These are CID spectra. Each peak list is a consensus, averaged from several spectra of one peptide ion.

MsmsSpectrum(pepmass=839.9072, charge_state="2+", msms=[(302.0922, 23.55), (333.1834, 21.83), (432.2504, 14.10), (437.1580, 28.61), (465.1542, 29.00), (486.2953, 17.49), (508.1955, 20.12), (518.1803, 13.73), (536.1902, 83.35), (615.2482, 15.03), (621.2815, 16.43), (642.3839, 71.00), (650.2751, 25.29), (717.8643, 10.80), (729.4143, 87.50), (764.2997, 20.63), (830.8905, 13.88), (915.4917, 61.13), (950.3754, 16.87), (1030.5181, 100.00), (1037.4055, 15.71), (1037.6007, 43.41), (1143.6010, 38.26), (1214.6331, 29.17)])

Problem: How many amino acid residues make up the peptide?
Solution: 15 residues long.

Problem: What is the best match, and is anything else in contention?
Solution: DEGYAIDWSPLVTGR [0.99]

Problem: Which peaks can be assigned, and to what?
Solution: b3 = 302.0922, y3 = 333.1834, y4 = 432.2504, a4 = 437.1580, b4 = 465.1542, a5 = 508.1955, b5-H2O = 518.1803, b5 = 536.1902, y6 = 642.3839, y13++ = 717.8643, y7 = 729.4143, b7 = 764.2997, precursor-H2O++ = 830.8905, y8 = 915.4917, b8 = 950.3754, y9 = 1030.5181, b9 = 1037.4055, y10 = 1143.6010, y11 = 1214.6331

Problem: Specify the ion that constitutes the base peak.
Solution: Peak at m/z 1030.5181, assigned y9: the last 9 residues (DWSPLVTGR), charge 1+.

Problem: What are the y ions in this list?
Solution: y3, y4, y6, y7, y8, y9, y10, y11 and y13.

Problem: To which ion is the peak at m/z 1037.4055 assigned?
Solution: You are looking at b9 at m/z 1037.4055, which corresponds to the first 9 residues (DEGYAIDWS), charge 1+.